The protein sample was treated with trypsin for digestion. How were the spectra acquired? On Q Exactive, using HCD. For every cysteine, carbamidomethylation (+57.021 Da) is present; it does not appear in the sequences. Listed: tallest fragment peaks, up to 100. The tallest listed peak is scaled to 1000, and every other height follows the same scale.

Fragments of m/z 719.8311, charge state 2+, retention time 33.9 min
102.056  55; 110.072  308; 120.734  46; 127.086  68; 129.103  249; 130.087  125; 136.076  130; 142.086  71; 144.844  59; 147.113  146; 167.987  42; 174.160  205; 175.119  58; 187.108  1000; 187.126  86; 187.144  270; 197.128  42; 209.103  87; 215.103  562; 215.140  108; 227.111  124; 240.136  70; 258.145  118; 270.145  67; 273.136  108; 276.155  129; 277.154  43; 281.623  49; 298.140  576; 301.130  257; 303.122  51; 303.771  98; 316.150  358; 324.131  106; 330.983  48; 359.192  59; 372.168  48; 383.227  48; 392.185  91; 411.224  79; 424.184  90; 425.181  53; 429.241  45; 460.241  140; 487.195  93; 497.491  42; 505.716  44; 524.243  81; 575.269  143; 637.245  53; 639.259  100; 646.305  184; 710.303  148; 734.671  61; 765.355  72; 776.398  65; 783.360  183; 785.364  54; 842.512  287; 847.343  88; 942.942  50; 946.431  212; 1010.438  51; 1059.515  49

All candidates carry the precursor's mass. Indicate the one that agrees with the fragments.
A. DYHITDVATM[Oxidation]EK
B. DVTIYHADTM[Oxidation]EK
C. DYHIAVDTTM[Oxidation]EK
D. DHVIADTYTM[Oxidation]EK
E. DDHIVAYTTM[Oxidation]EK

Answer: B, DVTIYHADTM[Oxidation]EK.

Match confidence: 99%
Peak identities: y_1 at 147.113 | y_2 at 276.155 | y_4 at 524.243 | y_5 at 639.259 | y_6 at 710.303 | y_7(2+) at 424.184 | y_8 at 1010.438 | y_8(2+) at 505.716 | b_2 at 215.103 | b_3 at 316.150 | b_4 at 429.241 | y_1-H2O at 129.103 | y_1-NH3 at 130.087 | y_2-H2O at 258.145 | y_3-CH4SO at 359.192 | y_4-CH4SO at 460.241 | y_5-CH4SO at 575.269 | y_6-CH4SO at 646.305 | y_7-CH4SO at 783.360 | y_7-CH4SO(2+) at 392.185 | y_8-CH4SO at 946.431 | y_9-CH4SO at 1059.515 | b_3-H2O at 298.140 | b_4-H2O at 411.224 | a_2 at 187.108 | int. TI-CO at 187.144 | int. TI-H2O at 197.128 | int. HA at 209.103 | int. TI at 215.140 | int. YH-CO at 273.136 | int. IY at 277.154 | int. YH at 301.130 | int. HAD at 324.131 | int. YHA at 372.168 | int. HADT at 425.181 | int. YHAD at 487.195 | immonium E at 102.056 | immonium H at 110.072 | immonium Y at 136.076